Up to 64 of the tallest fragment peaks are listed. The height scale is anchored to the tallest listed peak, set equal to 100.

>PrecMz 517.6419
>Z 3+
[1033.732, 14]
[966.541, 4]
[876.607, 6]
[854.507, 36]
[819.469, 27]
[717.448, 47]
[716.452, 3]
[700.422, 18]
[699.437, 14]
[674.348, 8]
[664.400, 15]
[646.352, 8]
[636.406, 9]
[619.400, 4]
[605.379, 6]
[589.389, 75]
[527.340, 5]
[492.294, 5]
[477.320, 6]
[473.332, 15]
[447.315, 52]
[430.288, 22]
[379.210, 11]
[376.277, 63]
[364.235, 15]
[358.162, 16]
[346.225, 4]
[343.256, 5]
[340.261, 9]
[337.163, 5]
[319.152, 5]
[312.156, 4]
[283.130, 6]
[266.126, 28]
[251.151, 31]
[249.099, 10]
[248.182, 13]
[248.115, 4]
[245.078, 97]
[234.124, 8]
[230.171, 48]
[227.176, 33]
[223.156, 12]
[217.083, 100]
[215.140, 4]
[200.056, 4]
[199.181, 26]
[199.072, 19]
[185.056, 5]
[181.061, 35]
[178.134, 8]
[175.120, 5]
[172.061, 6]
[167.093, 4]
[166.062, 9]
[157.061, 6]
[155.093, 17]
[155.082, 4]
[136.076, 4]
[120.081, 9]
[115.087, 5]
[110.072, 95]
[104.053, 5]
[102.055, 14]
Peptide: DEILLLHQAAAK(tmt) [0.99]
Error: +0.5 ppm | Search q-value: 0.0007 | Protein match: Sarcolemmal membrane-associated protein (SLMAP, Q14BN4) | Protein positions: 582-593 | Taxon: Homo sapiens | Observed mass: 1549.904 Da | Stretches of unproven order: D1-E2
Fragment annotation: 102.055 [E immonium] | 110.072 [H immonium] | 199.181 [internal IL-28] | 217.083 [a(2)] | 223.156 [internal LH-28] | 227.176 [internal IL] | 230.171 [intact tag] | 245.078 [b(2)] | 251.151 [internal LH] | 266.126 [internal HQ] | 337.163 [internal HQA] | 340.261 [internal ILL] | 358.162 [b(3)] | 364.235 [internal LLH] | 376.277 [y(1)] | 379.210 [internal LHQ] | 430.288 [y(2)-17] | 447.315 [y(2)] | 477.320 [internal LLLH] | 492.294 [internal LLHQ] | 589.389 [y(4)] | 700.422 [y(5)-17] | 717.448 [y(5)] | 854.507 [y(6)]

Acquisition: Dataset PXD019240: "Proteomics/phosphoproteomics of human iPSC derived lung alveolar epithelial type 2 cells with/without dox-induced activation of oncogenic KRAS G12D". Organism: Homo sapiens. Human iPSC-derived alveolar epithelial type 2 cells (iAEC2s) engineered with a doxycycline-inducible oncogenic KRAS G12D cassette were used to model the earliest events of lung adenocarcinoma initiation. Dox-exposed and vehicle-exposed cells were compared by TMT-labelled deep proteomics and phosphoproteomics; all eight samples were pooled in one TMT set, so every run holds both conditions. Conditions of this sample: strain: iPSC line with NKX2-1 GFP and SFTPC tdTomato reporters; material: iPSC-derived alveolar epithelial type 2 cells; genotype: doxycycline-inducible KRAS G12D in AAVS1; extract: whole proteome; tmt mix: doxycycline vs vehicle. Peptides were generated by digestion with trypsin. MS used: Q Exactive HF-X. Processing: isotope clusters collapsed and converted to charge 1; other peaks left as measured.